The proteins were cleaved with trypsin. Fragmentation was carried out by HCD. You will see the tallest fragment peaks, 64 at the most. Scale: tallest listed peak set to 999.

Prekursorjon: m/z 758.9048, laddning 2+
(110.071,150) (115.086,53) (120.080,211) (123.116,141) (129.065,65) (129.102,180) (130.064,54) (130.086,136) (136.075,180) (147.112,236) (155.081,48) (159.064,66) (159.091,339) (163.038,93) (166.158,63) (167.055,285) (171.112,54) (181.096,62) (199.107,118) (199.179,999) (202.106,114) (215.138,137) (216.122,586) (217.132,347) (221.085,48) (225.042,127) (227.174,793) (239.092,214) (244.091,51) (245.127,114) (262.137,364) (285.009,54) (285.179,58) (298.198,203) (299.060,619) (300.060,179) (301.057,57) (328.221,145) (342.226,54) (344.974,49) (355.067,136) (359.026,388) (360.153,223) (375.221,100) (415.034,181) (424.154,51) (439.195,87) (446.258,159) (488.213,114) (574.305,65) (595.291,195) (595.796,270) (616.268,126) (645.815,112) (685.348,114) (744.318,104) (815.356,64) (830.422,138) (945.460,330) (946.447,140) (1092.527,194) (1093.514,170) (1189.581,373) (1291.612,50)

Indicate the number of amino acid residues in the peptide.
A total of 13 residues.

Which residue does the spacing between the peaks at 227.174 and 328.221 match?
Observed 101.047, residue mass 101.048, matched to threonine (T).

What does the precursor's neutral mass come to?
1515.795 Da, which is the difference m/z − 1.00728 multiplied by 2.

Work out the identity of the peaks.
y1 147.11, y2 262.14, y3 375.22, y4 446.26, y7 830.42, y8 945.46, y9 1092.53, y10 1189.58, y10^2+ 595.29, y11^2+ 645.82, b2 227.17, b3 328.22, y1-H2O 129.10, y1-NH3 130.09, y6-NH3 685.35, a2 199.18, int. PFD 360.15, int. PFDQ 488.21, int. PFDQQ 616.27, immonium F 120.08, y10^2+ iso1 595.80

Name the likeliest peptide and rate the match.
LLTPFDQQQALDK (confidence 99%)

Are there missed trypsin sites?
No site was missed.

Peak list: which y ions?
y1, y2, y3, y4, y7, y8, y9, y10 and y11.

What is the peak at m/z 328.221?
The annotation at m/z 328.221 is b3, which stands for the first 3 residues (LLT), charge 1+.